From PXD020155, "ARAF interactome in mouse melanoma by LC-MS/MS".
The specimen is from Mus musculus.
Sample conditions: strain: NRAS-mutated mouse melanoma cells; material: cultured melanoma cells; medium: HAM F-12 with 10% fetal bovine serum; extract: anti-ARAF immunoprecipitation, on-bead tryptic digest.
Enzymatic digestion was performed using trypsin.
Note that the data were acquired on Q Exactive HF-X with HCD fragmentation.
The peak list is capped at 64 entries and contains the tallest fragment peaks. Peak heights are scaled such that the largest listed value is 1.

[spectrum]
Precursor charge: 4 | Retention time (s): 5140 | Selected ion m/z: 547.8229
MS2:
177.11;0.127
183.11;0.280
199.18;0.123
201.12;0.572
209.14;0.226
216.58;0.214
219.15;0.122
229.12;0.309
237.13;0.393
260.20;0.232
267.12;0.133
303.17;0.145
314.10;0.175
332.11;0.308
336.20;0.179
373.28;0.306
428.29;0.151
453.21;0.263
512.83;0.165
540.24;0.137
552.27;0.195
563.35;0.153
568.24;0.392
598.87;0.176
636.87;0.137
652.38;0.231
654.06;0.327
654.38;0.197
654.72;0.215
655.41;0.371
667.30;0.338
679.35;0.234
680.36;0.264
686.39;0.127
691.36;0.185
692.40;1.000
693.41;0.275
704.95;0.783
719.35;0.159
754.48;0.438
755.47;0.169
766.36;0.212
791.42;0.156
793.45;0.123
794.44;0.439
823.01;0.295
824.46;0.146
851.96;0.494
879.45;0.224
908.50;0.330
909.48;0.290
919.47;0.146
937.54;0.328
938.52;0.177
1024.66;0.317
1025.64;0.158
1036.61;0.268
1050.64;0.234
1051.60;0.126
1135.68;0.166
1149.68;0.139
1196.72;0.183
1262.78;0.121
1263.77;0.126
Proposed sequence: LDDTVHVVIATPGRILDLIK
Assignment confidence: 99%
Modifications: none
Molecular formula: C99H170N26O29
Mass error: -0.1 ppm
Intensity explained: 52%
Backbone bonds with an ion: 12 of 19
Protein match: Probable ATP-dependent RNA helicase DDX6 (Ddx6, P54823)
Assignments: a2 = 201.12, int VH-CO = 209.14, b2 = 229.12, int VH = 237.13, y2 = 260.20, int DDT-H2O = 314.10, int DDT = 332.11, int VHV = 336.20, y3 = 373.28, int DTVH = 453.21, y9++ = 512.83, y10++ = 563.35, y11++ = 598.87, int PGRILD = 652.38, y18+++ = 654.06, y12++ = 655.41, y19+++ = 692.40, y13++ = 704.95, y14++ = 754.48, b15++ = 794.44, y15++ = 823.01, b8 = 879.45, b17++ = 908.50, y9 = 1024.66, y11 = 1196.72